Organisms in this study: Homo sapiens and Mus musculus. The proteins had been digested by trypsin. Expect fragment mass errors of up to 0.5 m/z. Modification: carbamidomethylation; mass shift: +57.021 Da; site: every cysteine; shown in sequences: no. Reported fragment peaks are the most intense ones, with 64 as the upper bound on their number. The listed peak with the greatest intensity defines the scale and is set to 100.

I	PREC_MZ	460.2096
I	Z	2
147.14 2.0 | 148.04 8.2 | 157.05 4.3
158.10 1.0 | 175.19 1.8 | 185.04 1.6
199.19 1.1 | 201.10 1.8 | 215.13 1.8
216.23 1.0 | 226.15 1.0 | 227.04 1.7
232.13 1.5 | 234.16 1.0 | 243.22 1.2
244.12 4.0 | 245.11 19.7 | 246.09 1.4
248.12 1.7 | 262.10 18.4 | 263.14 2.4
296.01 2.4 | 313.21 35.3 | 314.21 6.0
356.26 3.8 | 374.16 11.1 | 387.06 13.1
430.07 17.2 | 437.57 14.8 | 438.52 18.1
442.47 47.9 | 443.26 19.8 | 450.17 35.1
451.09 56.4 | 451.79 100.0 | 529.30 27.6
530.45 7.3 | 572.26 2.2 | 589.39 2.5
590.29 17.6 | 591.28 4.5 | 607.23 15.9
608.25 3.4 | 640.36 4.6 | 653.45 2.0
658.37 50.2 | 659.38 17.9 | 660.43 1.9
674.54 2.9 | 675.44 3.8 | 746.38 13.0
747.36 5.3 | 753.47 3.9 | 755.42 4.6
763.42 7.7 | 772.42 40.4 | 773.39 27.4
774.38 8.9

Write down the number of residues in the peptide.
Peptide length = 7 residues.

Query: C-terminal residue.
Glutamate, i.e. E.

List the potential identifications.
(+43.01)-LRSEENE
ID confidence: good, 90%

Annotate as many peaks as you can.
148.04: y1, 157.05: b1, 244.12: y2-H2O, 245.11: y2-NH3, 262.10: y2, 313.21: b2, 374.16: y3-NH3, 451.09: prec-H2O++, 529.30: b4, 530.45: b4 isotope, 590.29: y5-NH3, 591.28: y5-NH3 isotope, 607.23: y5, 608.25: y5 isotope, 640.36: b5-H2O, 658.37: b5, 659.38: b5 isotope, 746.38: y6-NH3, 747.36: y6-NH3 isotope, 755.42: b6-NH3, 763.42: y6, 772.42: b6